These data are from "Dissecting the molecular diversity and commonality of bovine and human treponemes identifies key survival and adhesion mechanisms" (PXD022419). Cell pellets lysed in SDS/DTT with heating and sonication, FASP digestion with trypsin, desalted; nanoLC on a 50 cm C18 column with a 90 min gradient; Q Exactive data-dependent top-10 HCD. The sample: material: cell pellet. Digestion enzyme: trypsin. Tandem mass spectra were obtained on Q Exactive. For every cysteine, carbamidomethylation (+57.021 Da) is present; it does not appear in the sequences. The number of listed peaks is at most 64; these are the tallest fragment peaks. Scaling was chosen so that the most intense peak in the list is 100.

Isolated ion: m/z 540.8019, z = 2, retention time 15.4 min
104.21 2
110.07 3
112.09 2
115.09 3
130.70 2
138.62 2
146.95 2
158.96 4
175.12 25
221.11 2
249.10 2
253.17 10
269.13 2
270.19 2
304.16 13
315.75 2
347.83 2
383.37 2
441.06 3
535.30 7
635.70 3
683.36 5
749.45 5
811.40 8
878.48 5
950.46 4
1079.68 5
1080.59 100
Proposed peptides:
#1 IRQHLEER | almost certain
Modifications: none | Formula: C45H77N17O14 | Precursor error: +5.2 ppm | Matched intensity: 79% | Backbone bonds with an ion: 5 of 7 | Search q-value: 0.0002 | Observed mass: 1079.589 Da | Order not fixed by the main ion series: I1-R2, L5-E6
Fragment annotation:
104.21 2 ?
110.07 3 Imm-H
112.09 2 Imm-R-NH3
115.09 3 ?
130.70 2 ?
138.62 2 ?
146.95 2 ?
158.96 4 ?
175.12 25 y1
221.11 2 ?
249.10 2 ?
253.17 10 b2-NH3
269.13 2 ?
270.19 2 b2
304.16 13 y2
315.75 2 ?
347.83 2 ?
383.37 2 ?
441.06 3 ?
535.30 7 b4
635.70 3 ?
683.36 5 y5
749.45 5 ?
811.40 8 y6
878.48 5 ?
950.46 4 y7-NH3
1079.68 5 ?
1080.59 100 prec